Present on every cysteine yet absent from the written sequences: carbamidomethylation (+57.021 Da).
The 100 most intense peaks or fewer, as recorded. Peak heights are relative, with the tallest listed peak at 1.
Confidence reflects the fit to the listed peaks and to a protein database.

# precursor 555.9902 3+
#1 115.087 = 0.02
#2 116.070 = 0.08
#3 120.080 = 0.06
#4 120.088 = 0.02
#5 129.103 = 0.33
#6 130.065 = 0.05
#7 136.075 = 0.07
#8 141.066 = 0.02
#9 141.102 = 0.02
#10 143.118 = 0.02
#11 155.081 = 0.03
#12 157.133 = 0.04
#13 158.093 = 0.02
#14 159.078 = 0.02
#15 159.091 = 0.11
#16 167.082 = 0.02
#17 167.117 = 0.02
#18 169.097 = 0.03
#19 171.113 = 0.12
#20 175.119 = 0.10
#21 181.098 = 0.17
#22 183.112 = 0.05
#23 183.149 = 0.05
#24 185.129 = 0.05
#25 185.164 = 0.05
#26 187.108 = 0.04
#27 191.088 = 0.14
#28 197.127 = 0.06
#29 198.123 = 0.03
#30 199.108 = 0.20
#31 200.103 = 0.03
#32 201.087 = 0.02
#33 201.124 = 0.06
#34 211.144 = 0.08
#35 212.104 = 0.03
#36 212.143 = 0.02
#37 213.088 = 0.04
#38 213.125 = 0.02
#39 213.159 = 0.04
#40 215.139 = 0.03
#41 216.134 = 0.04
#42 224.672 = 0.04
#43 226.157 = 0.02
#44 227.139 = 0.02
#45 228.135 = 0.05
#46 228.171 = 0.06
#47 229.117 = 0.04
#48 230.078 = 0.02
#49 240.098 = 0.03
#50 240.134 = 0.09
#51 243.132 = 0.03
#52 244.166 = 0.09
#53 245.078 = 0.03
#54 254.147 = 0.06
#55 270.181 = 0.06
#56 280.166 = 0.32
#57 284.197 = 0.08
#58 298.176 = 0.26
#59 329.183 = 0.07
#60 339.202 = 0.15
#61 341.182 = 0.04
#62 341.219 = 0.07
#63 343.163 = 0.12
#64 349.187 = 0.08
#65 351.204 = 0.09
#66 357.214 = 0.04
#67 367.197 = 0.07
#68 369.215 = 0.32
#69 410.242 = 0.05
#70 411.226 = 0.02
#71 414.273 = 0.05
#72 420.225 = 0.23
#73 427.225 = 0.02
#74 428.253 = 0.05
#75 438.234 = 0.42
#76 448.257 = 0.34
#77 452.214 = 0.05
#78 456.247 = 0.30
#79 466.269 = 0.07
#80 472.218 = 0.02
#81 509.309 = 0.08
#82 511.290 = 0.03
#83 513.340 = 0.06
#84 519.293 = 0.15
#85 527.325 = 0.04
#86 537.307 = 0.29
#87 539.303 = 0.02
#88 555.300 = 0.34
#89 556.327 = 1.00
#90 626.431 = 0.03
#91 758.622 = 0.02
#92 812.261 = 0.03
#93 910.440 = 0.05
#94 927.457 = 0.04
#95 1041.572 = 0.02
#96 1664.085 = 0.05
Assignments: b4-H2O 438.234; b4 456.247; b3 343.163; immonium W 159.091; y2 244.166; y1 116.070; internal LLG 284.197; internal NLL 341.219; y5 513.340; a2 201.124; internal VAV 270.181; y4 414.273; a4 428.253; b8-NH3 910.440; b2 229.117; b8 927.457; y6 626.431; y2-NH3 227.139; internal LGDW 472.218; y2-H2O 226.157
Shortlist:
- IDNLLGDWLIVAVKP	99%
PTMs: none | Monoisotopic mass: 1664.9501 Da | Precursor error: -0.8 ppm | Matched intensity: 20% | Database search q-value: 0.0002

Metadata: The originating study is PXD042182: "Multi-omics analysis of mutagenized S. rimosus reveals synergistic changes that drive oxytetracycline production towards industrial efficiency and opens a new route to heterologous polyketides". Organism: Streptomyces rimosus subsp. rimosus. The digesting enzyme was trypsin. For these measurements the instrument was Q Exactive HF. Multiply charged fragments may be listed at their singly charged m/z, since the data were charge-deconvoluted.